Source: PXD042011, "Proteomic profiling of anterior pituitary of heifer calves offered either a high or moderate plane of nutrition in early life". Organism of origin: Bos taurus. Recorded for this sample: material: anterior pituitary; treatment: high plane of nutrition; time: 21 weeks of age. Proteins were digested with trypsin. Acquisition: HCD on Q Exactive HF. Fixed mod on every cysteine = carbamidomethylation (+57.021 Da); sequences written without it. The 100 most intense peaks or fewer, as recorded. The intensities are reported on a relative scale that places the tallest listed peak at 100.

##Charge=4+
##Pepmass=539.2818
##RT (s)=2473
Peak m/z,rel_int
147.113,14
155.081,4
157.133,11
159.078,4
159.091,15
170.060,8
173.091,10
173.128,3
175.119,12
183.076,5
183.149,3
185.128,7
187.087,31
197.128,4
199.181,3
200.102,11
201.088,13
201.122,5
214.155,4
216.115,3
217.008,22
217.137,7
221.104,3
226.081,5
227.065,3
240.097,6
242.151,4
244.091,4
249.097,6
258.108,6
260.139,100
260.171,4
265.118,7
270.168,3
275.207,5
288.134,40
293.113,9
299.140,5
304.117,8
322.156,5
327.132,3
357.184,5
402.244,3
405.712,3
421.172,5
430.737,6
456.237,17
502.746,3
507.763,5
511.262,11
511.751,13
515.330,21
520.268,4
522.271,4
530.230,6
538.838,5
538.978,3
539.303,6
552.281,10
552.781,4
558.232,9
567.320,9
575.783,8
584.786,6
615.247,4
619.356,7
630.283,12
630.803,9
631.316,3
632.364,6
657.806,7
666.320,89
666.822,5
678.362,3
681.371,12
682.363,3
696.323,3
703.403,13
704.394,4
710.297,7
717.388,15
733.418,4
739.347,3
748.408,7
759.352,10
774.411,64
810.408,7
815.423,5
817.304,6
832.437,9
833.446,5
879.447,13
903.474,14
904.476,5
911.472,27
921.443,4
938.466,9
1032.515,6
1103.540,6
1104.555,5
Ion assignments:
147.113 → y1
275.207 → y2
632.364 → y5
703.403 → y6
832.437 → y7
903.474 → y8
1032.515 → y9
1103.540 → y10
552.281 → y10^2+
201.088 → b2
357.184 → b3
567.320 → b5
681.371 → b6
810.408 → b7
405.712 → b7^2+
938.466 → b8
815.423 → y7-NH3
507.763 → y9-H2O^2+
183.076 → b2-H2O
921.443 → b8-NH3
173.091 → a2
552.781 → y10^2+ isotope
833.446 → y7 isotope
904.476 → y8 isotope
Best hit: AERPLNEQIAEAEADEIKK (confidence 0.99)
Modified residues: none | Chemical formula: C91H152N26O34 | Calculated monoisotopic mass: 2153.0964 Da | Precursor error: +0.8 ppm | Matched intensity: 18% | Cleavages seen: 14 of 18 | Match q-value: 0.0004 | Source protein: Secretogranin-3 (SCG3, A6QLI2) | Location: 41-59 | Measured neutral mass: 2153.098 Da | Cleavage: one end was not made by the enzyme